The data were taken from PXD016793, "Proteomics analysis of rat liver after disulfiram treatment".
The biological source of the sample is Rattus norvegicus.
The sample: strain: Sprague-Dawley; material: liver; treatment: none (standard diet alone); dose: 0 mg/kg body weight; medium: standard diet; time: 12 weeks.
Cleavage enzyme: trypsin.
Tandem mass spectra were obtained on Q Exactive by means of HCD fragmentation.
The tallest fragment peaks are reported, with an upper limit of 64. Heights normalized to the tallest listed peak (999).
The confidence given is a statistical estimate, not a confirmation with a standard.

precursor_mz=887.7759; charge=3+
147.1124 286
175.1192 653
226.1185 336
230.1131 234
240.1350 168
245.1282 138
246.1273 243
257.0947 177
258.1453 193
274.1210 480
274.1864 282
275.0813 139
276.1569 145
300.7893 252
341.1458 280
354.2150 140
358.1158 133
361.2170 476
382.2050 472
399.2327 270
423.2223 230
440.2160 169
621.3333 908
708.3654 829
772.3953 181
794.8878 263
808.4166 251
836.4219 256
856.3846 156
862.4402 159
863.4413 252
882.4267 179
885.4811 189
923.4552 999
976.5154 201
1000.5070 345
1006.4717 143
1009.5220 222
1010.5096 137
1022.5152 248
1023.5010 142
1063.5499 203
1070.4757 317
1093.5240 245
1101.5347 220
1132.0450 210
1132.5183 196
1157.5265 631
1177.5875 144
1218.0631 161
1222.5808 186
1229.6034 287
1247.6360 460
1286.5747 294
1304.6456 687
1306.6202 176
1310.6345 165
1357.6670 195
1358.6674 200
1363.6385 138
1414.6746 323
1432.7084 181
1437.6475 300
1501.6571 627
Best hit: KVGNPFELDTQQGPQVDKEQFEK (prob. 0.99)
Formula: C117H181N31O40 | Calculated monoisotopic mass: 2660.3082 Da | Intensity explained: 36% | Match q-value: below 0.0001 | Protein's organism: Rattus norvegicus | Neutral mass: 2660.306 Da | Residues whose order the peaks leave open: K1-N4, P5-E7, T10-Q11, P14-Q15, K18-Q20
Matched peaks:
147.1124 286 y1
175.1192 653 unassigned
226.1185 336 unassigned
230.1131 234 unassigned
240.1350 168 b5-17^2
245.1282 138 unassigned
246.1273 243 unassigned
257.0947 177 unassigned
258.1453 193 y2-18
274.1210 480 unassigned
274.1864 282 unassigned
275.0813 139 unassigned
276.1569 145 y2
300.7893 252 unassigned
341.1458 280 unassigned
354.2150 140 unassigned
358.1158 133 unassigned
361.2170 476 unassigned
382.2050 472 b4-17
399.2327 270 b4
423.2223 230 y3
440.2160 169 PQVD internal
621.3333 908 unassigned
708.3654 829 unassigned
772.3953 181 b7
794.8878 263 unassigned
808.4166 251 y6
836.4219 256 unassigned
856.3846 156 unassigned
862.4402 159 unassigned
863.4413 252 unassigned
882.4267 179 unassigned
885.4811 189 b8
923.4552 999 y7
976.5154 201 unassigned
1000.5070 345 b9
1006.4717 143 unassigned
1009.5220 222 unassigned
1010.5096 137 unassigned
1022.5152 248 y8
1023.5010 142 unassigned
1063.5499 203 unassigned
1070.4757 317 unassigned
1093.5240 245 unassigned
1101.5347 220 unassigned
1132.0450 210 y19^2
1132.5183 196 unassigned
1157.5265 631 unassigned
1177.5875 144 unassigned
1218.0631 161 unassigned
1222.5808 186 unassigned
1229.6034 287 b11
1247.6360 460 y10
1286.5747 294 unassigned
1304.6456 687 y11
1306.6202 176 unassigned
1310.6345 165 unassigned
1357.6670 195 b12
1358.6674 200 b12 M+1
1363.6385 138 unassigned
1414.6746 323 b13
1432.7084 181 y12
1437.6475 300 unassigned
1501.6571 627 unassigned